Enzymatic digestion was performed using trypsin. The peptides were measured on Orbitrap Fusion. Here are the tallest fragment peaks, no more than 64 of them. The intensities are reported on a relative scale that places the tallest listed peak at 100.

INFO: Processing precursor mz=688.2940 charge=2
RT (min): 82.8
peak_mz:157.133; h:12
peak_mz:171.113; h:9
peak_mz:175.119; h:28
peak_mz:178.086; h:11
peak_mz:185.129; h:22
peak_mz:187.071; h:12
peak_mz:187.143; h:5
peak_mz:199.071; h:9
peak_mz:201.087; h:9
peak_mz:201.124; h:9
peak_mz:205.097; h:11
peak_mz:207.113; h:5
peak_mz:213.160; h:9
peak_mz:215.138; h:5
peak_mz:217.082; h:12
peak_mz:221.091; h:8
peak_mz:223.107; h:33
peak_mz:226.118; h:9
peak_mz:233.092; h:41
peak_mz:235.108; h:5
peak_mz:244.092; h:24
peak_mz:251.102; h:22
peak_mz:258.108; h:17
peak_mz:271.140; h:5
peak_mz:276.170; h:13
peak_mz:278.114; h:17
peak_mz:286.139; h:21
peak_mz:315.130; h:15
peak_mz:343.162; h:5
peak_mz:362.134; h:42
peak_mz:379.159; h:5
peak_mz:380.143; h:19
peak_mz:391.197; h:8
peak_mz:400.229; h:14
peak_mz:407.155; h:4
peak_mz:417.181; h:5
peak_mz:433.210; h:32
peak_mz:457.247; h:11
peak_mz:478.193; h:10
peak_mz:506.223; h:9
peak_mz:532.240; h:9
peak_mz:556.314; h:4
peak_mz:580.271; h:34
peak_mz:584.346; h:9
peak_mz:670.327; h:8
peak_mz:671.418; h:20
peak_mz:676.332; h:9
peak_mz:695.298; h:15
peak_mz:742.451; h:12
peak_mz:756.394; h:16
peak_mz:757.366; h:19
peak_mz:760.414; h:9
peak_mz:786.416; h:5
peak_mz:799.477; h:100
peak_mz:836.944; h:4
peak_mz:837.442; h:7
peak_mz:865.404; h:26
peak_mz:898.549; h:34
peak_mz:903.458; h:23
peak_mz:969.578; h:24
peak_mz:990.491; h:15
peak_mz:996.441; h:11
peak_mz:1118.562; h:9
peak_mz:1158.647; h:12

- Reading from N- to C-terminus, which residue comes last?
  Residue: asparagine (N).

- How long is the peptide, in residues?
  12 residues in total.

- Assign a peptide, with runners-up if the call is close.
  #1 YSEMGLDFKDGN (confidence 0.99)

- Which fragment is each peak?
  a2 223.107; b2-H2O 233.092; b2 251.102; internal GLD 286.139; b3-H2O 362.134; b3 380.143; internal DFK 391.197; internal MGLD 417.181; internal GLDF 433.210; internal DFKD 506.223; y5 580.271; y6 695.298; y8 865.404; y9 996.441
Probably co-isolated: YGGEAVGAGNILVR, charge 2, m/z 688.37; its peaks: y1 175.119; b2 221.091; b3 278.114; b4 407.155; b5 478.193; y6 671.418; y7 742.451; y8 799.477; y9 898.549; y10 969.578